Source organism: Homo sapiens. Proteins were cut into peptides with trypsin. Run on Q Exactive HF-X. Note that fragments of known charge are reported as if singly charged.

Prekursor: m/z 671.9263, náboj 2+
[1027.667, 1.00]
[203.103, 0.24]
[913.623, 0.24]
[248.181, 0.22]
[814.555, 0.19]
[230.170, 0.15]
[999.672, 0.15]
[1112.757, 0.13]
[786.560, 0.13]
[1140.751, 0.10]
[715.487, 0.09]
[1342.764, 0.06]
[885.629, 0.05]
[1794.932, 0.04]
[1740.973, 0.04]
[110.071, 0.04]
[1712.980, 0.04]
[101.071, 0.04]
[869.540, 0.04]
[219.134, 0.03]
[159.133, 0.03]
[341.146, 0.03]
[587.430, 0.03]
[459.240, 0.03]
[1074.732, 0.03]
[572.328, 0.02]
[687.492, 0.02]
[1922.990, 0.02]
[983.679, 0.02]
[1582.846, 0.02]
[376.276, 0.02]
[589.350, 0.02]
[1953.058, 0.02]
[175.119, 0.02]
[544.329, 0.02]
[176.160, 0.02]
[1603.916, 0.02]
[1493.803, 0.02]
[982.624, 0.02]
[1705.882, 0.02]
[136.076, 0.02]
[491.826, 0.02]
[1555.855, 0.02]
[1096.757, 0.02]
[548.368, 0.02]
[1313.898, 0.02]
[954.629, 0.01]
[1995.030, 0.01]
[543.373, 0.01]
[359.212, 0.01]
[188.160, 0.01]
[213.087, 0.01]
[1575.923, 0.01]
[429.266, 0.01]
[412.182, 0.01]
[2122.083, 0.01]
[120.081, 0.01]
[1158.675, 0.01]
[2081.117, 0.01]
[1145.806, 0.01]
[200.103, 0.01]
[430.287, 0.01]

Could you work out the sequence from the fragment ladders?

From precursor m/z 671.9263 and charge 2+, the neutral mass comes to 1341.838 Da.

b-ion ladder, read starting at the N-terminus, from a single proton (1.007):
b1 587.430: +586.423 = K(+229.16) with the terminal +229.16
b2 715.487: +128.057 = Q
b3 814.555: +99.068 = V
b4 913.623: +99.068 = V
b5 1027.667: +114.044 = N
b6 1140.751: +113.084 = L/I
Delta mass, final b ion to full peptide (MH+ minus water): 184.08 = tentatively P + S, order unknown

Reading, N- to C-terminus: (tmt)-K(tmt)QVVNL[184.08 Da] (unresolved stretches are given as masses). Leu and Ile weigh the same, so both are written L.

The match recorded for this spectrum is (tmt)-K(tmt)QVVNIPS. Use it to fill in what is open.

PS accounts for the 184.08 gap (calc. 184.085).
Whole peptide: calculated 1341.839 Da, measured 1341.838.

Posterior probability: 95%
Ion assignments: 203.103 (y2), 587.430 (b1), 715.487 (b2), 814.555 (b3), 913.623 (b4), 1027.667 (b5), 1140.751 (b6), 687.492 (a2), 786.560 (a3), 885.629 (a4), 999.672 (a5), 1112.757 (a6), 101.071 (immonium Q), 230.170 (whole tag)